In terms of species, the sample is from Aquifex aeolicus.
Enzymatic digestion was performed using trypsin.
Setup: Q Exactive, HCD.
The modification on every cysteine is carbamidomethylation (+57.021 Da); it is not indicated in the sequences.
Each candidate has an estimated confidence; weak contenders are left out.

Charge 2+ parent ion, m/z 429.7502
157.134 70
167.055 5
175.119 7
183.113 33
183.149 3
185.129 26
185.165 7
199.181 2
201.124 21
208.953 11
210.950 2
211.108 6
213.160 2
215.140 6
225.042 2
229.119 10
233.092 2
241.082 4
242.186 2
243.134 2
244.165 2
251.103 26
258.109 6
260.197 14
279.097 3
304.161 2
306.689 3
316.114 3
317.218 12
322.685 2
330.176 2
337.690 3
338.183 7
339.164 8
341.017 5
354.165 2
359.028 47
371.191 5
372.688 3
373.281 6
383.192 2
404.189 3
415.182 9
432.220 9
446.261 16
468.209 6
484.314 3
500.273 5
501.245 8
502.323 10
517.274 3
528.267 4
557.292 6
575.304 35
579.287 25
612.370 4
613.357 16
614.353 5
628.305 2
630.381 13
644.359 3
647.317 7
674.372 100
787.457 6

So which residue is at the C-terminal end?
It is lysine (K).

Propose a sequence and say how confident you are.
  ALVEEGIK 0.99

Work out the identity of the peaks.
157.134,a2
185.129,b2
185.165,int LV-28
201.124,int VE-28
211.108,int VE-18
213.160,int LV
229.119,int VE
242.186,y2-18
260.197,y2
316.114,int EEG
317.218,y3
337.690,y6^2
415.182,int VEEG
446.261,y4
557.292,y5-18
575.304,y5
674.372,y6
787.457,y7

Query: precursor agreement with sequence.
Referenced to the computed m/z of 429.7502, the error is 0.0 ppm.

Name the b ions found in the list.
b2.

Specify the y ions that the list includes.
y2, y3, y4, y5, y6 and y7.